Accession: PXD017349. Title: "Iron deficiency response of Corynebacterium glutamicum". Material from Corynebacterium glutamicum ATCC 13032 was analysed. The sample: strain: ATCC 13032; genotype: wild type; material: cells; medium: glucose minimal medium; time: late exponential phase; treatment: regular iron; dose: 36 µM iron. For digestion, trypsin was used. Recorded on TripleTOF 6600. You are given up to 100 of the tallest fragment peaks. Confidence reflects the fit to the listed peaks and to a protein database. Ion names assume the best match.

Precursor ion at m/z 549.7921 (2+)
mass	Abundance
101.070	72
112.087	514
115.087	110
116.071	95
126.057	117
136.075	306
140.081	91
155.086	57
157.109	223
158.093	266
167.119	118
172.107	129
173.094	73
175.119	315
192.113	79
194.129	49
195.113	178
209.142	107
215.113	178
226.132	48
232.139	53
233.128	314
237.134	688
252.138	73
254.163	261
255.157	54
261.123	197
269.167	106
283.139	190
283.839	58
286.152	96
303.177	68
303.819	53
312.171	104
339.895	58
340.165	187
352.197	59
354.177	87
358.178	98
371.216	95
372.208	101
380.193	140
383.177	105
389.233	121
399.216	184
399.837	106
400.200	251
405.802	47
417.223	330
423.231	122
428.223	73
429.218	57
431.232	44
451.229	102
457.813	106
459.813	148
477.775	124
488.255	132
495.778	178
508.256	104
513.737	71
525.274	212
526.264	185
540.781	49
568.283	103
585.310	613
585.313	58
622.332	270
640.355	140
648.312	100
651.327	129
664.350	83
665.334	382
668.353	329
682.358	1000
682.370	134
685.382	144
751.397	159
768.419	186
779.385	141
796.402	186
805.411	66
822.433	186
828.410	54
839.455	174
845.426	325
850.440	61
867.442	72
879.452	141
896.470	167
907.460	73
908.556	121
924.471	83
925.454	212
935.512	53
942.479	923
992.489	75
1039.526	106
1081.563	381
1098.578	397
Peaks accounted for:
- 175.12: y1 +R
- 232.14: y2 +G
- 303.18: y3 +A
- 431.23: y4 +Q
- 488.26: y5 +G
- 585.31: y6 +P
- 682.36: y7 +P
- 845.43: y8 +Y
- 942.48: y9 +P
- 254.16: b2 +RP
- 417.22: b3 +Y
- 668.35: b6 +PPG
- 796.40: b7 +Q
- 867.44: b8 +A
- 924.47: b9 +G
- 157.11: y1-H2O
- 158.09: y1-NH3
- 215.11: y2-NH3
- 286.15: y3-NH3
- 568.28: y6-NH3
- 665.33: y7-NH3
- 828.41: y8-NH3
- 925.45: y9-NH3
- 237.13: b2-NH3
- 399.22: b3-H2O
- 400.20: b3-NH3
- 651.33: b6-NH3
- 779.39: b7-NH3
- 907.46: b9-NH3
- 389.23: a3
- 640.36: a6
- 768.42: a7
- 839.46: a8
- 896.47: a9
- 540.78: prec-H2O++
- 1098.58: prec
- 167.12: PP-CO internal
- 195.11: PP internal
- 233.13: PY-CO internal
- 261.12: PY internal
- 283.14: PGQ internal
- 354.18: PGQA internal
- 358.18: PYP internal
- 380.19: PPGQ internal
- 451.23: PPGQA internal
- 101.07: imm Q
- 112.09: imm R-NH3
- 136.08: imm Y
Possible identities:
- RPYPPGQAGR (0.99)
PTMs: none; Elemental formula: C48H75N17O13; Cleavages seen: 9 of 9; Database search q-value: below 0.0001; Taxon: Corynebacterium glutamicum; Observed mass: 1097.570 Da; Residues whose order the peaks leave open: none